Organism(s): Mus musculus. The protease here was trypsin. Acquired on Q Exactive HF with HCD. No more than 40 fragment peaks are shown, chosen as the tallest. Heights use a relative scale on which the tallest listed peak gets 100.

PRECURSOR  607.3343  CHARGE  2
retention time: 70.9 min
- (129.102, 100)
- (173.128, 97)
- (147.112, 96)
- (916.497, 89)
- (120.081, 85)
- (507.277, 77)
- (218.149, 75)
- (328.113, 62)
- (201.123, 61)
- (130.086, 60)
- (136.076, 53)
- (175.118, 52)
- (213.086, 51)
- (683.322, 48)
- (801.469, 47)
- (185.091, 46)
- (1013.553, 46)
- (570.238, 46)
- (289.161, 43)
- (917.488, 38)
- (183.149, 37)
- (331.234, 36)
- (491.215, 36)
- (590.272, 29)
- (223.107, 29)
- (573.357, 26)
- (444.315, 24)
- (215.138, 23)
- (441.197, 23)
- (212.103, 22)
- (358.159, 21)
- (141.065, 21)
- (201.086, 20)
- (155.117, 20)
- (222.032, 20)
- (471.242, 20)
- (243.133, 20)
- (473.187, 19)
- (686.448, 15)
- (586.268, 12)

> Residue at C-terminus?
Lysine, symbol K.

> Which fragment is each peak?
y1 147.112
y2 218.149
y3 331.234
y4 444.315
y5 573.357
y6 686.448
y7 801.469
y8 916.497
y9 1013.553
y9^2 507.277
b2 201.123
y1-H2O 129.102
y1-NH3 130.086
a2 173.128
int. SP 185.091
int. PD 213.086
int. LE-CO 215.138
int. LE 243.133
int. PDD 328.113
int. DLE 358.159
int. PDDL 441.197
int. DLEL 471.242
int. DDLE 473.187
int. PDDLE 570.238
int. PDDLEL 683.322

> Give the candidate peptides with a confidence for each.
LSPDDLELLAK, 0.99